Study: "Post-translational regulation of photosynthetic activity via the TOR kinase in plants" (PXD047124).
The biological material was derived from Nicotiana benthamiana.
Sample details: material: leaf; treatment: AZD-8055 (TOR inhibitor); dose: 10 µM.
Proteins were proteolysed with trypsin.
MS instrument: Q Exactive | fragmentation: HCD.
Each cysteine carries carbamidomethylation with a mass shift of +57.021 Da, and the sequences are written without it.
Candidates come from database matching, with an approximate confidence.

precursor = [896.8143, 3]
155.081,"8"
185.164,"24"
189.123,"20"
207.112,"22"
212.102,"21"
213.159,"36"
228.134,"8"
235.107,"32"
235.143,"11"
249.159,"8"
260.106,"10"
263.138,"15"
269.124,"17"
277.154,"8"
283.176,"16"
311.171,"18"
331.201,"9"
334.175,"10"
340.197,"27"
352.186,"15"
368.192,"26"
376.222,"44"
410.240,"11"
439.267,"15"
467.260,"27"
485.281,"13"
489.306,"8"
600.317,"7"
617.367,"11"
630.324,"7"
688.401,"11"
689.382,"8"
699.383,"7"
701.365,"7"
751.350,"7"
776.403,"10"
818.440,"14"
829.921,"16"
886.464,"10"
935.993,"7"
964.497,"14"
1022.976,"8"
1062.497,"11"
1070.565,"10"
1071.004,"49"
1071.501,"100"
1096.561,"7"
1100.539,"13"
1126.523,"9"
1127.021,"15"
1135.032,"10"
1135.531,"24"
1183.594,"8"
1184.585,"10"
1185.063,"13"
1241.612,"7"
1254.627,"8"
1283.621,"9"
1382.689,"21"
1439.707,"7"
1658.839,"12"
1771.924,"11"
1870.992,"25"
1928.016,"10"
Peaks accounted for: b3 376.22; b2 213.16; b19 1870.99; a2 185.16; GPG internal 212.10; y2 189.12; VGPG internal 311.17; GPGG internal 269.12; b17^2 829.92; y3 352.19; y9 818.44; b17 1658.84; b7 688.40; PGGVV internal 410.24; b6 617.37; b18 1771.92; b18^2 886.46; b20 1928.02; y3-18 334.18; b4 489.31; b19^2 935.99
Proposed sequence: VLYLGAASGTTVSHVSDLVGPGGVVYAV
Probability correct: 90%
Theoretical neutral mass: 2687.4170 Da; Mass error: +1.5 ppm; Explained intensity: 35%